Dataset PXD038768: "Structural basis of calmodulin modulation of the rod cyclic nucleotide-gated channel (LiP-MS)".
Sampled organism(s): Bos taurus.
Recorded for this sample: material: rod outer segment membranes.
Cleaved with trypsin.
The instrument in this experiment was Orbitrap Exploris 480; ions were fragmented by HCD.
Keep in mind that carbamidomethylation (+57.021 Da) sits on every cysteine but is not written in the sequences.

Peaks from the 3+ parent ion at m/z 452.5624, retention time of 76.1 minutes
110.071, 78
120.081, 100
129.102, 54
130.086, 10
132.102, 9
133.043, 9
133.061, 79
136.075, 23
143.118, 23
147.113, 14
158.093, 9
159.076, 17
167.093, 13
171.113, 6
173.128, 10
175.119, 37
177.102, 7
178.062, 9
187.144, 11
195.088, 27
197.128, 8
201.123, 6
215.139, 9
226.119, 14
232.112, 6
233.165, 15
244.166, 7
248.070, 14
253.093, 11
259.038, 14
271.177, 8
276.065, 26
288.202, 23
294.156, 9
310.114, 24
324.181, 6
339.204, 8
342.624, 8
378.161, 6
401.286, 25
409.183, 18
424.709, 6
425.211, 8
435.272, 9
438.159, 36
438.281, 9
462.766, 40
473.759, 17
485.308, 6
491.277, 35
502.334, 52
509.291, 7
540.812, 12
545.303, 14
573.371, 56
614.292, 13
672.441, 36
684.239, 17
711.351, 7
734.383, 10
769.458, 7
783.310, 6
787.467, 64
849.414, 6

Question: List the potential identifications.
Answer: DCVGHDVATLLR
Certainty: secure

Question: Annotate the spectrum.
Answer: 110.071 = imm(H) | 787.467 = y7 | 573.371 = y5 | 502.334 = y4 | 462.766 = y8^2 | 175.119 = y1 | 672.441 = y6 | 491.277 = y9^2 | 195.088 = int. GH | 276.065 = b2 | 401.286 = y3 | 310.114 = int. GHD | 143.118 = int. VA-CO | 288.202 = y2 | 409.183 = int. VGHD | 684.239 = b6 | 248.070 = a2 | 167.093 = int. GH-CO | 540.812 = y10^2 | 253.093 = int. HD | 187.144 = int. TL-CO | 294.156 = int. VGH | 133.043 = imm(C(cam)) | 158.093 = y1-NH3 | 215.139 = int. TL | 342.624 = b6^2 | 271.177 = y2-NH3 | 197.128 = int. TL-H2O | 769.458 = y7-H2O | 783.310 = b7 | 171.113 = int. VA | 485.308 = y4-NH3

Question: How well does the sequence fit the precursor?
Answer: Theory gives m/z 452.5627; the error is then -0.7 ppm.

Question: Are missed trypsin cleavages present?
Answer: None were missed.